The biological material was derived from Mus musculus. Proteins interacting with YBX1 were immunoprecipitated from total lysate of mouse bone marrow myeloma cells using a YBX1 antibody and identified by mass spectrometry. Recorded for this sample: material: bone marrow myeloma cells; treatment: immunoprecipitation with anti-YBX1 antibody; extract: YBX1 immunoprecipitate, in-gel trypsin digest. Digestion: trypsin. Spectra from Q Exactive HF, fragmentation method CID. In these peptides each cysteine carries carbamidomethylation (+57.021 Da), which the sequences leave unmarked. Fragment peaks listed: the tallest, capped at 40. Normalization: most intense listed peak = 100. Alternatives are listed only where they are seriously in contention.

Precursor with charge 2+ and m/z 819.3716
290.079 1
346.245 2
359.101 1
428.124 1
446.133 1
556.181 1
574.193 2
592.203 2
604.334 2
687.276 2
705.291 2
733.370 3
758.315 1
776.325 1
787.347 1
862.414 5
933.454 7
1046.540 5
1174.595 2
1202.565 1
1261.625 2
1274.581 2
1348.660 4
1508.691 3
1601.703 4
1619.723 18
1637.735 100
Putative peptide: ECSSQLAEEEEKAK
Posterior probability: 0.99
Mods: only the fixed ones | Formula: C65H108N18O29S | Calculated mass: 1636.7250 Da | Error: +2.2 ppm | Termini: one end was not made by the enzyme
Explained peaks: 290.079 b2, 346.245 y3, 359.101 b3-H2O, 446.133 b4-H2O, 574.193 b5-H2O, 592.203 b5, 604.334 y5, 687.276 b6-H2O, 705.291 b6, 733.370 y6, 758.315 b7-H2O, 776.325 b7, 862.414 y7, 933.454 y8, 1046.540 y9, 1174.595 y10, 1261.625 y11, 1348.660 y12, 1508.691 y13, 1637.735 prec